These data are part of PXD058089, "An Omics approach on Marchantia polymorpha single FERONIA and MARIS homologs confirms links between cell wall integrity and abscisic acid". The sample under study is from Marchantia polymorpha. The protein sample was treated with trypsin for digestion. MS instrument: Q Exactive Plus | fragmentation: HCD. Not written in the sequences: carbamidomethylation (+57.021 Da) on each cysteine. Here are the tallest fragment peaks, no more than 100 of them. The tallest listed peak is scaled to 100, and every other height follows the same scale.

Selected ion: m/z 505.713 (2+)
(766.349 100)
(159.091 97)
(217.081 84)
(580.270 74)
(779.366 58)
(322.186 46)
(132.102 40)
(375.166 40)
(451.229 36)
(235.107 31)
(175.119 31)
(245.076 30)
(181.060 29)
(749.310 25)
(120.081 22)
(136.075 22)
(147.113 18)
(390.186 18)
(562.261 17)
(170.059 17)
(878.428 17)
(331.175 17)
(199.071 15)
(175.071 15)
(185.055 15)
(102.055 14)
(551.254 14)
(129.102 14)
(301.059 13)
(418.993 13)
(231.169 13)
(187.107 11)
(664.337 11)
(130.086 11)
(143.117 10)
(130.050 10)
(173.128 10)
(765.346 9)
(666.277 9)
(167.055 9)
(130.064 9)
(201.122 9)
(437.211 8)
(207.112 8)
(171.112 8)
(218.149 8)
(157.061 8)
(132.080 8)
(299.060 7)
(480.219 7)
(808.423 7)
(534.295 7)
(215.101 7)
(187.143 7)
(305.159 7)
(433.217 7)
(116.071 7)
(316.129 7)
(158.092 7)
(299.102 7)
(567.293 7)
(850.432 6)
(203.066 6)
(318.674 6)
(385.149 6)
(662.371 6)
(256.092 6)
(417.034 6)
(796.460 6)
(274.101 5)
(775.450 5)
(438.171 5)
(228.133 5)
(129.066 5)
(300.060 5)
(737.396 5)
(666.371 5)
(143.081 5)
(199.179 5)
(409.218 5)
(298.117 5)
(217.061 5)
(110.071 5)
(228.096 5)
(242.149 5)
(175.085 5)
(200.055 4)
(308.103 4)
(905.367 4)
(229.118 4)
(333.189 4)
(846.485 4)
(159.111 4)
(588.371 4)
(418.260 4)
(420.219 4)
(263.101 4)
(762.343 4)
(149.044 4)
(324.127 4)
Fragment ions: 102.055 imm E, 120.081 imm F, 158.092 y1-17, 159.091 imm W, 175.119 y1, 217.081 a2, 245.076 b2, 298.117 internal-EW-18, 305.159 y2-17, 316.129 internal-EW, 322.186 y2, 375.166 y5-17(2+), 433.217 y3-18, 451.229 y3, 562.261 y4-18, 580.270 y4, 766.349 y5
Candidate sequences:
  DEWEEFR	secure
Modified residues: none
Share of listed intensity explained: 44%
Bonds covered: 5 of 6
Organism: Marchantia polymorpha